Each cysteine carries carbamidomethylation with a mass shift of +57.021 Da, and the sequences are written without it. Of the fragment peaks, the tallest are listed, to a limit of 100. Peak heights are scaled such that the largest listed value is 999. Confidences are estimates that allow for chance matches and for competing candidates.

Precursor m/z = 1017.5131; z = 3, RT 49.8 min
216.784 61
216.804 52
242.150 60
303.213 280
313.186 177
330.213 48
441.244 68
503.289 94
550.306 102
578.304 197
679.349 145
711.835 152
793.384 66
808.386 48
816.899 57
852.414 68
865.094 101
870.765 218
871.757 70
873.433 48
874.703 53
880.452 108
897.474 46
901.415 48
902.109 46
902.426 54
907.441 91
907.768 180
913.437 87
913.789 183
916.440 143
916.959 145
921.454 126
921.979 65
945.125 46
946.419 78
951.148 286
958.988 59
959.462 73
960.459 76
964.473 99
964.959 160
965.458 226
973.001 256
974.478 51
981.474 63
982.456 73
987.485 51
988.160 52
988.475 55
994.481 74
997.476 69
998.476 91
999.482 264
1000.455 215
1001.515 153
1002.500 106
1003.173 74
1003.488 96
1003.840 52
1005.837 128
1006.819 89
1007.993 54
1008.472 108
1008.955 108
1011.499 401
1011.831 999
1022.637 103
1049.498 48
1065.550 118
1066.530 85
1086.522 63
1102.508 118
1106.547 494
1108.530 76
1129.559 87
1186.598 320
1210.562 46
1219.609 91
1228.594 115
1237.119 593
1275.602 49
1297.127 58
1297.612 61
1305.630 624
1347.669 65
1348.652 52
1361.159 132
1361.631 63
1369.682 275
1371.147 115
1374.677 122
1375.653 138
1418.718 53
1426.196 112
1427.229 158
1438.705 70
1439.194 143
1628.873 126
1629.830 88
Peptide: AQIQHTNQQCGRPLAQLPEFTEAEKR (almost certain, 99%)
Modifications: only the fixed ones | Chemical formula: C129H208N42O42S | Intensity explained: 58% | Bond coverage: 17 of 25 | From protein: Lactase/phlorizin hydrolase (Lct, F8VPT3) | Location: 649-674 | Organism: Mus musculus
Marked peaks:
m/z 242.150: int QI
m/z 303.213: y2
m/z 313.186: b3
m/z 441.244: b4
m/z 503.289: y4
m/z 550.306: a5
m/z 578.304: b5
m/z 679.349: b6
m/z 711.835: b12²⁺
m/z 793.384: b7
m/z 808.386: b14-NH3²⁺
m/z 816.899: b14²⁺
m/z 852.414: b15²⁺
m/z 880.452: y7
m/z 907.441: b16-H2O²⁺
m/z 916.440: b16²⁺
m/z 921.454: b8
m/z 951.148: y24³⁺
m/z 964.473: b17-NH3²⁺
m/z 973.001: b17²⁺
m/z 1001.515: y17²⁺
m/z 1011.499: precursor-H2O³⁺
m/z 1011.831: precursor-NH3³⁺
m/z 1049.498: b9
m/z 1065.550: y18²⁺
m/z 1106.547: y9
m/z 1129.559: y19²⁺
m/z 1186.598: y20²⁺
m/z 1219.609: y10
m/z 1228.594: y21-NH3²⁺
m/z 1237.119: y21²⁺
m/z 1297.127: y22-NH3²⁺
m/z 1305.630: y22²⁺
m/z 1347.669: y11
m/z 1361.159: y23-NH3²⁺
m/z 1369.682: y23²⁺
m/z 1374.677: b24²⁺
m/z 1418.718: y12
m/z 1426.196: y24²⁺
m/z 1438.705: b25²⁺
m/z 1628.873: y14

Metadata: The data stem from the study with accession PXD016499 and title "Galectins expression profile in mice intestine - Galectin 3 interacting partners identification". The origin of the sample is Mus musculus. Sample conditions: strain: C57BL/6; material: jejunum enterocytes. The peptides result from digestion with trypsin. The method of fragmentation was HCD.